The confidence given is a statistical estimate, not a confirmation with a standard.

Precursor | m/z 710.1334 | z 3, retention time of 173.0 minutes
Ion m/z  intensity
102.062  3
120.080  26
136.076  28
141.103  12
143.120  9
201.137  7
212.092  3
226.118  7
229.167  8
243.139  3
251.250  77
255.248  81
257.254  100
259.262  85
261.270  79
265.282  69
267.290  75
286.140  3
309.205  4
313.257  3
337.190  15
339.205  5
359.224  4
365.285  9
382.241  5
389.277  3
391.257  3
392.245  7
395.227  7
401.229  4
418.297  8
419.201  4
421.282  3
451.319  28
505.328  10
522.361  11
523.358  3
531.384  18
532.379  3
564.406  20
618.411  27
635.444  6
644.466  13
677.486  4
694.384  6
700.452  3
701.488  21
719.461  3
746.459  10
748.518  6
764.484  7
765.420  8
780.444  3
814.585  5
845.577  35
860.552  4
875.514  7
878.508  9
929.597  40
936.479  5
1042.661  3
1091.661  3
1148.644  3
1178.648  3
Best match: [TMTpro]-LLLGIDILQPAIIK[TMTpro] (0.99)
Modifications: a TMTpro tag on the N-terminus and a TMTpro tag on K14
Elemental formula: C89[13C]14H180N18[15N]4O24
Bond coverage: 10 of 13
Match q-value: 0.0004
Observed mass: 2127.378 Da
Residues the ladder does not order: I5-D6, I7-Q9
Fragment matches:
| m/z | ion |
|---|---|
| 418.297 | b1 |
| 451.319 | y1 |
| 531.384 | b2 |
| 564.406 | y2 |
| 644.466 | b3 |
| 677.486 | y3 |
| 701.488 | b4 |
| 748.518 | y4 |
| 845.577 | y5 |
| 929.597 | b6 |

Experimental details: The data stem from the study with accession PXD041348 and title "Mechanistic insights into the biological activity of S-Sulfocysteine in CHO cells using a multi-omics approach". The material is from Cricetulus griseus. Peptides were generated by digestion with trypsin. Spectra were acquired on timsTOF Pro.